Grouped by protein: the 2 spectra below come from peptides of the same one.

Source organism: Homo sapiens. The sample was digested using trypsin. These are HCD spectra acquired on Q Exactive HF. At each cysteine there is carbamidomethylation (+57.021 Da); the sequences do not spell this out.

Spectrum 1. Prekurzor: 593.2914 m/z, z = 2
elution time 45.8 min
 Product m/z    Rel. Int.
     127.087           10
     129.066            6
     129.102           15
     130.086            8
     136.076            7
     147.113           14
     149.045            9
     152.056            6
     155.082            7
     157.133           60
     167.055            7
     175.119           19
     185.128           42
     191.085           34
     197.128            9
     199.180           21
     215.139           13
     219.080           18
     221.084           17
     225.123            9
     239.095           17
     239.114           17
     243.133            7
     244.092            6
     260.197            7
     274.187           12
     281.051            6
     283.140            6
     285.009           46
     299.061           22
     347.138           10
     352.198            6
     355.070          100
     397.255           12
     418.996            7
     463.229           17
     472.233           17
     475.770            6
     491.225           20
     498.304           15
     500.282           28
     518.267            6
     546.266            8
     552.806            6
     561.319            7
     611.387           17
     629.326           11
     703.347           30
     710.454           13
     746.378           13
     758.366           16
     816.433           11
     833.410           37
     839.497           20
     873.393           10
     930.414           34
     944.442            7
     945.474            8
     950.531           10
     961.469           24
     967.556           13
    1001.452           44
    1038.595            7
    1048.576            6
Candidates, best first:
* ALAGDEEPEVR (prob. 0.99)
Peak annotations:
157.133 a(2)
1001.452 y(9)
185.128 b(2)
930.414 y(8)
500.282 y(4)
175.119 y(1)
758.366 y(6)
274.187 y(2)
629.326 y(5)
873.393 y(7)
244.092 internal AGD

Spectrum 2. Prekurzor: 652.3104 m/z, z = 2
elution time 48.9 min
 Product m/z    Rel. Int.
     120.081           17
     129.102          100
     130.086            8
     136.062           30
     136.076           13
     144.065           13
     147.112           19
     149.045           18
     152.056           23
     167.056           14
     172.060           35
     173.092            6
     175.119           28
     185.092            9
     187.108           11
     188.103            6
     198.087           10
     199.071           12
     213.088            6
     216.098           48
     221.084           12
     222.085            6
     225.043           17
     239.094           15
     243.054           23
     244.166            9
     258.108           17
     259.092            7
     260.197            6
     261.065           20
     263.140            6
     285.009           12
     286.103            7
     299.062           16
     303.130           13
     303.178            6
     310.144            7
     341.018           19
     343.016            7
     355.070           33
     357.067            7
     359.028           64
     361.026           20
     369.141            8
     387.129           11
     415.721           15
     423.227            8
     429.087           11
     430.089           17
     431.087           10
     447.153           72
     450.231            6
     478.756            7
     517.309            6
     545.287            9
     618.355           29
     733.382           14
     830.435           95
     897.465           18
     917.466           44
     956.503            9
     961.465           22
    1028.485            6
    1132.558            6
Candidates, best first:
* (+42.01)-ESQSPDTTIQR (prob. 0.85)
* none of these (prob. 0.15)
Peak annotations:
830.435 y(7)
917.466 y(8)
172.060 b(1)
618.355 y(5)
175.119 y(1)
415.721 y(7)²⁺
733.382 y(6)
303.130 internal SQS
144.065 a(1)
369.141 b(3)-H2O
259.092 b(2)
517.309 y(4)
303.178 y(2)
1132.558 y(10)
450.231 y(8)-H2O²⁺

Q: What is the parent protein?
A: Transportin-1 (TNPO1, Q92973).

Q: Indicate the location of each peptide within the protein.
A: ESQSPDTTIQR (29-39), ALAGDEEPEVR (230-240).

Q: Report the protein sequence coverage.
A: 2% of the protein: 22 of 898 residues.